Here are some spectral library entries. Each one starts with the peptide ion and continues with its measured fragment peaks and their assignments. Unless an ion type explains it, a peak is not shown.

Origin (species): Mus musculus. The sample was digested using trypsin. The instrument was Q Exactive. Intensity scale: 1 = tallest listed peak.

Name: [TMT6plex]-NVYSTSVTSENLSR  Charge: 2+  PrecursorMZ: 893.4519
(136.0760 0.06) imm Y
(175.1190 0.13) y1+
(230.1702 0.09) cleaved tag
(262.1522 0.19) y2+
(375.2368 0.06) y3+
(472.2520 0.04) y4-NH3+
(489.2776 0.25) y4+
(618.3251 0.13) y5+
(705.3546 0.39) y6+
(806.4016 0.84) y7+
(905.4707 0.37) y8+
(992.5030 0.50) y9+
(1093.5519 0.38) y10+
(1180.5825 0.80) y11+
(1343.6486 1.00) y12+
ID confidence: 0.90